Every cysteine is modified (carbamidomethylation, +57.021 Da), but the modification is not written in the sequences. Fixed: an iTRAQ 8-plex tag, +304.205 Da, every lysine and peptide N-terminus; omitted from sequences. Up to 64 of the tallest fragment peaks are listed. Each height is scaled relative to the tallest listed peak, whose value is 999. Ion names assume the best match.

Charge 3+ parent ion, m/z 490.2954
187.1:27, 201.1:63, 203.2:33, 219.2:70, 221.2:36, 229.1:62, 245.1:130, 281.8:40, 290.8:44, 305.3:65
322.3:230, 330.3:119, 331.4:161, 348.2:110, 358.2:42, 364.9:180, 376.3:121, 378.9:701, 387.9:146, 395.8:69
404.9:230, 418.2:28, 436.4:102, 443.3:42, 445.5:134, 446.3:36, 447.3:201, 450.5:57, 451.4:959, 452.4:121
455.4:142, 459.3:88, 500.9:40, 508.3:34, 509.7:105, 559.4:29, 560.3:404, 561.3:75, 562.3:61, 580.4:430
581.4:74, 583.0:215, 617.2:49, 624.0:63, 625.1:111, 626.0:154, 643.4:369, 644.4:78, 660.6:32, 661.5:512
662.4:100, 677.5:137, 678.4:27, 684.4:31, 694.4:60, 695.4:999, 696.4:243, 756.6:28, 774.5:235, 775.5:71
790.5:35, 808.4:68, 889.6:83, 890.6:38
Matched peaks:
mz,ion
322.3,b(4)-18(2+)
331.4,b(4)(2+)
348.2,y(3)(2+) or a(1)
376.3,b(1)
378.9,b(5)-18(2+)
387.9,b(5)(2+)
404.9,y(4)(2+)
436.4,b(6)-18(2+)
445.5,b(6)(2+)
447.3,b(2)
451.4,y(1)
452.4,y(1) isotope
455.4,y(5)(2+)
560.3,b(3)
561.3,b(3) isotope
580.4,y(2)
581.4,y(2) isotope
643.4,b(4)-18
644.4,b(4)-18 isotope
661.5,b(4)
662.4,b(4) isotope
677.5,y(3)-18
695.4,y(3)
696.4,y(3) isotope
756.6,b(5)-18
774.5,b(5)
775.5,b(5) isotope
808.4,y(4)
889.6,b(6)
890.6,b(6) isotope
First choice: AALTIDEK
ID confidence: near certain, 99%
Precursor mass error: -7.8 ppm; Protein match: Alpha-1-antiproteinase (SERPINA1, P34955); Residues: 358-365; Precursor neutral mass: 1467.864 Da; Order taken from the database: none

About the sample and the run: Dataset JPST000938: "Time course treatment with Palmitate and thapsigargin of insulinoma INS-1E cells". The sample analysed here came from Rattus rattus. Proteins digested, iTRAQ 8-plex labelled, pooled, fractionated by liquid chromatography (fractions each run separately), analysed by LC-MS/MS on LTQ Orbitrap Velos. Conditions of this sample: material: INS-1E insulinoma cells; strain: INS-1E. Cleavage enzyme: trypsin. Acquisition: CID on LTQ Orbitrap Velos. Fragments were measured at unit resolution, so match them within 0.5 m/z.